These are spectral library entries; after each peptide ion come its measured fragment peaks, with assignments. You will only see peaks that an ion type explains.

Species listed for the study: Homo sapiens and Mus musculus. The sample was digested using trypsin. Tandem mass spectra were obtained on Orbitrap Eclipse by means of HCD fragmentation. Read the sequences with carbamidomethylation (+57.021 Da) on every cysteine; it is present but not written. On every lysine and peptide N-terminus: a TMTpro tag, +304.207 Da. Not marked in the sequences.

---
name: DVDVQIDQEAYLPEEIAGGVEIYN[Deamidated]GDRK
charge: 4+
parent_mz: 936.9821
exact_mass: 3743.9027
data:
  - [136.076, 15.0, "immonium Y"]
  - [199.108, 15.4, "internal-PE-CO"]
  - [201.087, 2.9, "internal-EA"]
  - [207.113, 3.7, "internal-AY-CO"]
  - [211.144, 2.5, "internal-LP"]
  - [227.103, 28.8, "internal-PE"]
  - [228.134, 4.3, "internal-VQ"]
  - [229.118, 6.3, "internal-ID"]
  - [230.114, 2.5, "internal-QE-CO"]
  - [235.108, 2.9, "internal-AY"]
  - [240.098, 2.8, "internal-QE-H2O"]
  - [241.082, 6.4, "internal-EE-H2O"]
  - [244.093, 14.9, "internal-DQ"]
  - [258.108, 9.7, "internal-QE"]
  - [259.092, 4.9, "internal-EE"]
  - [304.214, 3.0, "y2++"]
  - [305.214, 6.9, "tag ion"]
  - [329.146, 4.3, "internal-QEA"]
  - [356.145, 41.8, "internal-PEE"]
  - [357.177, 9.0, "internal-QID"]
  - [373.136, 9.3, "internal-DQE"]
  - [390.238, 11.8, "y4++"]
  - [420.241, 12.4, "b1+"]
  - [444.173, 3.3, "internal-DQEA"]
  - [447.752, 6.3, "y5++"]
  - [451.320, 12.9, "y1+"]
  - [469.229, 10.1, "internal-LPEE"]
  - [519.310, 9.8, "b2+"]
  - [540.266, 3.1, "internal-PEEIA"]
  - [590.394, 3.7, "y2-NH3+"]
  - [607.421, 12.7, "y2+"]
  - [634.336, 89.6, "b3+"]
  - [705.411, 6.2, "a4+"]
  - [733.405, 52.9, "b4+"]
  - [756.902, 7.3, "y11++"]
  - [762.443, 5.9, "y4-NH3+"]
  - [779.468, 44.7, "y4+"]
  - [792.420, 8.7, "y12++"]
  - [833.468, 7.0, "a5+"]
  - [843.452, 2.6, "b5-H2O+"]
  - [848.962, 3.8, "y13++"]
  - [861.462, 100.0, "b5+"]
  - [876.483, 2.4, "y5-H2O+"]
  - [877.469, 4.1, "y5-NH3+"]
  - [894.495, 15.0, "y5+"]
  - [913.484, 3.5, "y14++"]
  - [946.552, 3.2, "a6+"]
  - [974.546, 31.0, "b6+"]
  - [1026.530, 13.6, "y16++"]
  - [1057.557, 7.1, "y6+"]
  - [1089.573, 27.5, "b7+"]
  - [1170.640, 5.5, "y7+"]
  - [1217.631, 4.0, "b8+"]
  - [1299.683, 6.9, "y8+"]
  - [1346.672, 4.9, "b9+"]
  - [1417.711, 6.0, "b10+"]
  - [1455.774, 4.7, "y10+"]
  - [1512.795, 11.8, "y11+"]
  - [1583.831, 10.4, "y12+"]
  - [1696.915, 3.3, "y13+"]
Confidence: 99%

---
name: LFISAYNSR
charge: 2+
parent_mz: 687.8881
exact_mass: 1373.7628
data:
  - [120.081, 8.6, "immonium F"]
  - [136.076, 20.2, "immonium Y"]
  - [157.108, 3.9, "y1-H2O+"]
  - [158.092, 18.3, "y1-NH3+"]
  - [175.119, 100.0, "y1+"]
  - [245.125, 5.7, "y2-NH3+"]
  - [262.151, 10.6, "y2+"]
  - [305.215, 27.7, "tag ion"]
  - [348.192, 3.3, "internal-FIS"]
  - [359.167, 14.4, "y3-NH3+"]
  - [376.194, 3.8, "y3+"]
  - [390.304, 17.6, "a1+"]
  - [418.299, 29.0, "b1+"]
  - [522.231, 4.7, "y4-NH3+"]
  - [537.372, 4.2, "a2+"]
  - [539.257, 6.1, "y4+"]
  - [565.367, 24.0, "b2+"]
  - [610.294, 5.0, "y5+"]
  - [678.451, 8.9, "b3+"]
  - [697.326, 8.7, "y6+"]
  - [747.471, 6.0, "b4-H2O+"]
  - [765.481, 5.7, "b4+"]
  - [818.510, 4.2, "b5-H2O+"]
  - [836.521, 5.0, "b5+"]
  - [957.478, 8.1, "y8+"]
Confidence: 99%